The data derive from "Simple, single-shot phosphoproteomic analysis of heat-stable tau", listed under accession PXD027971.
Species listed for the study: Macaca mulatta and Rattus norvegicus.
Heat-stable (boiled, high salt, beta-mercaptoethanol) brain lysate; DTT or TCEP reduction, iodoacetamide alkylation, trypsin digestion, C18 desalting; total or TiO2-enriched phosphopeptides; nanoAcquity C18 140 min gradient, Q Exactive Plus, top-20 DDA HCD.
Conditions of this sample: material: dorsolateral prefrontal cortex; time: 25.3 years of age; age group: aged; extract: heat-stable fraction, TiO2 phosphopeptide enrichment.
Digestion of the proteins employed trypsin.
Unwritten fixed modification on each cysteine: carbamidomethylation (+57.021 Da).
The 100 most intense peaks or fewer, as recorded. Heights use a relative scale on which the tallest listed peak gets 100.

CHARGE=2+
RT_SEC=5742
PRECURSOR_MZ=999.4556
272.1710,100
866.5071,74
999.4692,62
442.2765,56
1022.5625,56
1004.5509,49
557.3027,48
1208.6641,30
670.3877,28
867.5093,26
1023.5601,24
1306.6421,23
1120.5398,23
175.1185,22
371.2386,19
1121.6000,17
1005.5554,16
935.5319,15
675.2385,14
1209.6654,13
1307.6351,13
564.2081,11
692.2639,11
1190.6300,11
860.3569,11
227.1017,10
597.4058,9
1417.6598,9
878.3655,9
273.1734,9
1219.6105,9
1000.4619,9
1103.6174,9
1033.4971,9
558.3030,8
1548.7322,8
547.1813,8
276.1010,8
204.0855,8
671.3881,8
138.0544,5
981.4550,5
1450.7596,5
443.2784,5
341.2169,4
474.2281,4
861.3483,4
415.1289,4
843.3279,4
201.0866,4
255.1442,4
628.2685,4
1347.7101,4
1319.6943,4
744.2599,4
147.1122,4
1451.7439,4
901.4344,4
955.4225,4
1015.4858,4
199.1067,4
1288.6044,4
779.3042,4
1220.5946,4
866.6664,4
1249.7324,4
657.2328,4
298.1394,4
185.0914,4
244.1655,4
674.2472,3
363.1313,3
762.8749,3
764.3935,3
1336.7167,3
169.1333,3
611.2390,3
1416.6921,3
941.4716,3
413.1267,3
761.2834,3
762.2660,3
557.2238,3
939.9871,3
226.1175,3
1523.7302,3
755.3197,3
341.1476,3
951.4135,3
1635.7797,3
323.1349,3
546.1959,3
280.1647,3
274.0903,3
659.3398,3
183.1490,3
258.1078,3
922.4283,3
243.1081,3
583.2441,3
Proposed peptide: AGM(+15.99)SSNQSVSS(+79.97)PVLDAVPR (0.99)
Modified residues: oxidation on M3 and phosphorylation on S11 | Calculated mass: 1996.8925 Da | Error: +2.1 ppm | Explained intensity: 68% | Cleavages seen: 15 of 18 | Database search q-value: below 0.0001
Fragment matches: 175.1185: y1; 243.1081: int(NQ); 255.1442: y2-NH3; 272.1710: y2; 273.1734: y2 M+1; 276.1010: b3; 363.1313: b4; 371.2386: y3; 442.2765: y4; 443.2784: y4 M+1; 546.1959: b6-H2O; 547.1813: b6-NH3; 557.3027: y5; 558.3030: y5 M+1; 564.2081: b6; 628.2685: b7-CH4SO; 670.3877: y6; 671.3881: y6 M+1; 674.2472: b7-H2O; 675.2385: b7-NH3; 692.2639: b7; 761.2834: b8-H2O; 762.2660: b8-NH3; 779.3042: b8; 860.3569: b9-H2O; 861.3483: b9-NH3; 866.5071: y8; 867.5093: y8 M+1; 878.3655: b9; 935.5319: y9-H3PO4; 955.4225: y18-NH3++; 1015.4858: y9-H2O; 1022.5625: y10-H3PO4; 1023.5601: y10-H3PO4 M+1; 1033.4971: y9; 1120.5398: y10; 1208.6641: y12-H3PO4; 1209.6654: y12-H3PO4 M+1; 1219.6105: y11; 1306.6421: y12; 1307.6351: y12 M+1; 1336.7167: y13-H3PO4; 1416.6921: y13-H2O; 1417.6598: y13-NH3; 1450.7596: y14-H3PO4; 1548.7322: y14; 1635.7797: y15